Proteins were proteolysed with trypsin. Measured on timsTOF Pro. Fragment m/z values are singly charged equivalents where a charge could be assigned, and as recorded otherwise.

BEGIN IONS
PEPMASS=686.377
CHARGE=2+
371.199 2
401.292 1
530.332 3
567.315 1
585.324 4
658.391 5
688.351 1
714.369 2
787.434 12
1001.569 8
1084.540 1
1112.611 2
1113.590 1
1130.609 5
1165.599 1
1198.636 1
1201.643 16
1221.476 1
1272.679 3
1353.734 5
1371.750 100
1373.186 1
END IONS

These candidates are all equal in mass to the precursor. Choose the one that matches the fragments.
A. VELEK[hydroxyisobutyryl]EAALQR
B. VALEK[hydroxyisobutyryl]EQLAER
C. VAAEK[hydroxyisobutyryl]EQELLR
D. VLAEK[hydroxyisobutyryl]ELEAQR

VAAEK[hydroxyisobutyryl]EQELLR, choice C.

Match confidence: 0.90
Ion assignments: {"401.292": "y3", "530.332": "y4", "658.391": "y5", "787.434": "y6", "1001.569": "y7", "1130.609": "y8", "1201.643": "y9", "1272.679": "y10", "371.199": "b4", "585.324": "b5", "714.369": "b6", "1084.540": "b9", "1112.611": "y8-H2O", "1113.590": "y8-NH3", "567.315": "b5-H2O", "1371.750": "parent"}